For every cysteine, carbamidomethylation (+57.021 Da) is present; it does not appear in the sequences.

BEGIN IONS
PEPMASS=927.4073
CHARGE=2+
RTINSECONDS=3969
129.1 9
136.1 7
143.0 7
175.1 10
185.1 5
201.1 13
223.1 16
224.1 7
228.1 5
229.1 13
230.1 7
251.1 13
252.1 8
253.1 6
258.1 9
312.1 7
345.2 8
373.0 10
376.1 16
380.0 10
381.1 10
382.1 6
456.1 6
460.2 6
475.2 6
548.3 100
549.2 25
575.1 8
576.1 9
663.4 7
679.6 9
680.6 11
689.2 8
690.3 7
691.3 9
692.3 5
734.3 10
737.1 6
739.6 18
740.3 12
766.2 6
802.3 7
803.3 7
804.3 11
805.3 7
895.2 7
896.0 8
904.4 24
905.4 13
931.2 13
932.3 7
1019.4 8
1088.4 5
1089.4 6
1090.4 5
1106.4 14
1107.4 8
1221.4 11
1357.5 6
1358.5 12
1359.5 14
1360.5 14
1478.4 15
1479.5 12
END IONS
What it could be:
#1 DLM(ox)PCDSDGLADPYIR: high, 99%
Chemical formula: C77H120N20O29S2 | Intensity explained: 47% | Backbone bonds with an ion: 11 of 15 | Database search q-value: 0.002 | Order not shown by the fragments: D1-L2, G9-L10, P13-I15
Annotation: 136.1 = immonium Y; 175.1 = y1; 201.1 = a2; 229.1 = b2; 376.1 = b3; 456.1 = b4-NH3; 548.3 = y4; 549.2 = y4+i; 663.4 = y5; 691.3 = y12²⁺; 734.3 = y6; 739.6 = y13²⁺; 804.3 = y14-H2O²⁺; 904.4 = y8; 905.4 = y8+i; 1019.4 = y9; 1089.4 = y10-NH3; 1106.4 = y10; 1107.4 = y10+i; 1221.4 = y11

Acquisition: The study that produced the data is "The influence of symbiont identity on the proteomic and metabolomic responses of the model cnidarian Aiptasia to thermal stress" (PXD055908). The material is from Exaiptasia diaphana. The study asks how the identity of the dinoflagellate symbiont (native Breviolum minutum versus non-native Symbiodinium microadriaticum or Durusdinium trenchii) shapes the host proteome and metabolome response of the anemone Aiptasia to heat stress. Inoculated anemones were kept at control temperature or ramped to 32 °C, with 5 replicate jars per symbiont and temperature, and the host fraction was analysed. The sample: material: host tissue fraction (symbionts removed). Digestion enzyme: trypsin. Tandem mass spectra were obtained on Orbitrap Fusion Lumos by means of HCD fragmentation. Fragment tolerance: 0.5 m/z.